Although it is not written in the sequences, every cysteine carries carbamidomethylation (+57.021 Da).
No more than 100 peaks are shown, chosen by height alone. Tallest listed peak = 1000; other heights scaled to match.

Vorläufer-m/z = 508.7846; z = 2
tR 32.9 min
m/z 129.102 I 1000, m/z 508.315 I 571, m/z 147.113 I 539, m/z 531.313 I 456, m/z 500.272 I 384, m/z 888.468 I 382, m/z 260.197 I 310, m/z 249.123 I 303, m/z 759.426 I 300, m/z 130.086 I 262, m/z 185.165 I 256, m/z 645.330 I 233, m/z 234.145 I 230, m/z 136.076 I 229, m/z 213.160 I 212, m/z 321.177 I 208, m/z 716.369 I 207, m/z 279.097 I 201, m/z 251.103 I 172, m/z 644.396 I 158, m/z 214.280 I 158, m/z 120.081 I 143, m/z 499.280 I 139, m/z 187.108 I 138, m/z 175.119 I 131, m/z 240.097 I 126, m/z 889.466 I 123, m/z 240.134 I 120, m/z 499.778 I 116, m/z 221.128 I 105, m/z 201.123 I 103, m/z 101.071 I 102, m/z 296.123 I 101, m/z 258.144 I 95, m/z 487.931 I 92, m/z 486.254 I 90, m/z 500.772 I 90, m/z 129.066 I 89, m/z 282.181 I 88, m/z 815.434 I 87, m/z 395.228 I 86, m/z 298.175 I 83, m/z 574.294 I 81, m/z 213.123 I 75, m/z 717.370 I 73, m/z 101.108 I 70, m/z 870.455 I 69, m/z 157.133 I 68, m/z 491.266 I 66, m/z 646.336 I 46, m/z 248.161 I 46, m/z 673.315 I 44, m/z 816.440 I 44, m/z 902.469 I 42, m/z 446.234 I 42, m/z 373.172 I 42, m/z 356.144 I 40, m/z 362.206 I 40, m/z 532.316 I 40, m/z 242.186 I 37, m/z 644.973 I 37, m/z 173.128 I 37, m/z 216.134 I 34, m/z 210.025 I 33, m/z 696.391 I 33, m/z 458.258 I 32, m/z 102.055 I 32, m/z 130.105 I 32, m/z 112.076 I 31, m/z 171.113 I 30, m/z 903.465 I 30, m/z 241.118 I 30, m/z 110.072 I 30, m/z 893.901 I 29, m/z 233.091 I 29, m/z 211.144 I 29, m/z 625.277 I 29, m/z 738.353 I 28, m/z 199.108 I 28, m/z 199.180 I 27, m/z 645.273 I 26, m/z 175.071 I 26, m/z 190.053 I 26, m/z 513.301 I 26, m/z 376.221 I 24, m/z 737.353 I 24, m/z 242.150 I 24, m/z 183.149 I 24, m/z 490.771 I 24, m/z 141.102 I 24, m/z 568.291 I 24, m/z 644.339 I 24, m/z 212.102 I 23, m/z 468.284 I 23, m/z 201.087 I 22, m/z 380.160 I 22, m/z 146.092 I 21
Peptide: KEDLPLSSK 99%
Matched intensity: 45%
Bonds covered: 7 of 8
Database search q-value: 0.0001
Residues whose order the peaks leave open: P5-L6
Fragment matches: 101.108 [a1], 102.055 [imm(E)], 129.102 [y1-H2O], 130.086 [y1-NH3], 130.105 [y1-H2O isotope], 147.113 [y1], 216.134 [y2-H2O], 234.145 [y2], 240.134 [b2-H2O], 241.118 [b2-NH3], 258.144 [b2], 298.175 [internal PLS], 321.177 [y3], 356.144 [b3-NH3], 373.172 [b3], 458.258 [a4], 486.254 [b4], 500.272 [prec-NH3²⁺], 500.772 [prec-NH3²⁺ isotope], 513.301 [y5-H2O], 531.313 [y5], 532.316 [y5 isotope], 644.396 [y6], 696.391 [b6], 759.426 [y7], 870.455 [b8], 888.468 [y8], 889.466 [y8 isotope]
Likely interfering peptide: LSVAAQEAAR, charge 2, m/z 508.28; its peaks: 175.119 [y1], 201.123 [b2], 446.234 [y4], 574.294 [y5], 645.330 [y6], 716.369 [y7], 815.434 [y8], 902.469 [y9]

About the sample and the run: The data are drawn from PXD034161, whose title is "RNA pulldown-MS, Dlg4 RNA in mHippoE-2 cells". The sample is from Mus musculus. Experimental condition: strain: mHippoE-2; material: hippocampal cell line lysate; extract: RNA pulldown, streptavidin-agarose, biotin elution. Peptides were produced with trypsin as the protease. Tandem mass spectra were obtained on Q Exactive HF.